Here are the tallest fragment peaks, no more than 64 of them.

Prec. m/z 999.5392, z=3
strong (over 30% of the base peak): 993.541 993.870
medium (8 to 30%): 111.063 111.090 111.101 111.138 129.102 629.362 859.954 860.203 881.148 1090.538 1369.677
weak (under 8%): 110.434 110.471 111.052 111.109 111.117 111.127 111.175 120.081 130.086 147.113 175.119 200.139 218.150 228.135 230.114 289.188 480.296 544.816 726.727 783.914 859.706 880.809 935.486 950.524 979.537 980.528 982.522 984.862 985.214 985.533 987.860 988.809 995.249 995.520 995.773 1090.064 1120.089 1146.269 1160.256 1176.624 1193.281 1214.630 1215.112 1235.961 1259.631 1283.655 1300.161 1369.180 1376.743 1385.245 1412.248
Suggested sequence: QVEGTINGIGERAGNVALEEVIMALRTR [60%]; something else [40%]
Matched peaks: 993.87 parent-17^3; 993.54 parent-18^3; 881.15 y25^3 M+1; 200.14 a2; 880.81 y25^3; 1385.25 y26^2; 480.30 y8^2; 1176.62 y22-17^2; 175.12 y1; 228.14 b2; 544.82 y9^2

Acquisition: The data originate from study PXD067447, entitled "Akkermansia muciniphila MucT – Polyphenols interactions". Sample organism: Akkermansia muciniphila ATCC BAA-835. Enzyme: trypsin. Note that the data were acquired on Orbitrap Exploris 480 with HCD fragmentation.